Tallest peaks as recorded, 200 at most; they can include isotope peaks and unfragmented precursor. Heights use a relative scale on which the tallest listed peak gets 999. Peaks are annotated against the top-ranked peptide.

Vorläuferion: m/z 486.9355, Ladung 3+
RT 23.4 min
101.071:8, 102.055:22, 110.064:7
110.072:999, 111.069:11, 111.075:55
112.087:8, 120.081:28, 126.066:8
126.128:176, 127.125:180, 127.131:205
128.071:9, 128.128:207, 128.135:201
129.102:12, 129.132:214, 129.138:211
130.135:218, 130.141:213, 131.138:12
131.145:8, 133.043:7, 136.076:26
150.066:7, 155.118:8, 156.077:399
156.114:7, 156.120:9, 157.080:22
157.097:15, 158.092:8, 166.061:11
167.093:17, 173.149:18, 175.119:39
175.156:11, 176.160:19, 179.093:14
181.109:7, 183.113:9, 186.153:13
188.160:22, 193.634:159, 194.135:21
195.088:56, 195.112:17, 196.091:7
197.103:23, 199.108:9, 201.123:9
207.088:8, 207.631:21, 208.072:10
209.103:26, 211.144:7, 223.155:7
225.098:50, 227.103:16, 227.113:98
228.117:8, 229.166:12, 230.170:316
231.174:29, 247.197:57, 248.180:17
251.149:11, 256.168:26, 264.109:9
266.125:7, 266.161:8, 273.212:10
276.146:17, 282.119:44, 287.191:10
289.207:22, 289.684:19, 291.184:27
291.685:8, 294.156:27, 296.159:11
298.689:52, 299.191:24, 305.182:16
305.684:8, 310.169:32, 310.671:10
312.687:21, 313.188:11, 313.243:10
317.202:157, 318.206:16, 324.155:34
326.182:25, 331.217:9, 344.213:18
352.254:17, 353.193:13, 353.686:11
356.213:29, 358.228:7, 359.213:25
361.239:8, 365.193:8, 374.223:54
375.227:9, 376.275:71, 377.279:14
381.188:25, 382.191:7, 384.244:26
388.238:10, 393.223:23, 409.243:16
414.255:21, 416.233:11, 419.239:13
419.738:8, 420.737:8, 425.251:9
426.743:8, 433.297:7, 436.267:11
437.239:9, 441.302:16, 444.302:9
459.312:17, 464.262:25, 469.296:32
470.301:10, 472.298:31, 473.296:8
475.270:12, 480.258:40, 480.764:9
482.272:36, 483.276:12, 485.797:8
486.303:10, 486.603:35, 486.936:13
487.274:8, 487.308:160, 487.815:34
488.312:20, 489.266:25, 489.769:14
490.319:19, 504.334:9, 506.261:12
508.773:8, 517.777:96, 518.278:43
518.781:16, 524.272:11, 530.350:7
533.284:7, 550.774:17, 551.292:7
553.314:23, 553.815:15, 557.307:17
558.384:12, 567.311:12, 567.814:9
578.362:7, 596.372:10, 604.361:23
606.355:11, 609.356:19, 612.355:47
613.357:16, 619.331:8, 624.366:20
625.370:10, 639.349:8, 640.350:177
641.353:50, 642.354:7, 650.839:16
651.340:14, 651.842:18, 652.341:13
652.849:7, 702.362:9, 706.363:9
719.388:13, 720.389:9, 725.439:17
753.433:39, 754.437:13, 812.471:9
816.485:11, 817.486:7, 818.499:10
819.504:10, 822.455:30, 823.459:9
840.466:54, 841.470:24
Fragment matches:
156.077 y_1
227.113 y_2
326.182 y_3
425.251 y_4
482.272 y_5
619.331 y_6
310.169 y_6(2+)
706.363 y_7
353.686 y_7(2+)
317.202 b_1
414.255 b_2
640.350 b_4
753.433 b_5
840.466 b_6
489.266 b_7(2+)
517.777 b_8(2+)
567.311 b_9(2+)
209.103 y_2-18
822.455 b_6-18
480.258 b_7-18(2+)
508.773 b_8-18(2+)
289.207 a_1
612.355 a_4
725.439 a_5
812.471 a_6
486.936 precursor(3+)
129.102 internal-GV-28
157.097 internal-GV
167.093 internal-HG-28
183.113 internal-IS-18
195.088 internal-HG
195.112 internal-PP
197.103 internal-SH-28
199.108 internal-PE-28
201.123 internal-IS
207.088 internal-SH-18
225.098 internal-SH
227.103 internal-PE
256.168 internal-GVV
264.109 internal-SHG-18
282.119 internal-SHG
294.156 internal-HGV
324.155 internal-PPE
381.188 internal-SHGV
393.223 internal-HGVV
437.239 internal-PPEI
524.272 internal-PPEIS
102.055 immonium E
110.072 immonium H
230.170 tag ion
126.128 reporter
127.125 reporter
127.131 reporter
128.128 reporter
128.135 reporter
129.132 reporter
129.138 reporter
130.135 reporter
130.141 reporter
131.138 reporter
131.145 reporter
111.075 immonium H iso1
157.080 y_1 iso1
196.091 internal-HG iso1
228.117 y_2 iso1
231.174 tag ion iso1
310.671 y_6(2+) iso1
318.206 b_1 iso1
382.191 internal-SHGV iso1
480.764 b_7-18(2+) iso1
483.276 y_5 iso1
487.274 precursor(3+) iso1
489.769 b_7(2+) iso1
518.278 b_8(2+) iso1
518.781 b_8(2+) iso2
567.814 b_9(2+) iso1
613.357 a_4 iso1
641.353 b_4 iso1
642.354 b_4 iso2
754.437 b_5 iso1
823.459 b_6-18 iso1
841.470 b_6 iso1
ID: [TMT6plex]-SPPEISHGVVAH
Estimated probability: 99%
Modified residues: a TMT 6/10/11-plex tag on the N-terminus
Calculated monoisotopic mass: 1457.7830 Da
Error: +1.2 ppm
Bonds covered: 10 of 11
From protein: Complement factor H (CFH, P08603)
Protein positions: 933-944
Protein's organism: Homo sapiens
Measured neutral mass: 1457.785 Da

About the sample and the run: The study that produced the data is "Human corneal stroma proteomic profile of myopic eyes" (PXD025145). Derived from Homo sapiens. The sample was digested using trypsin. Acquisition: HCD on Q Exactive.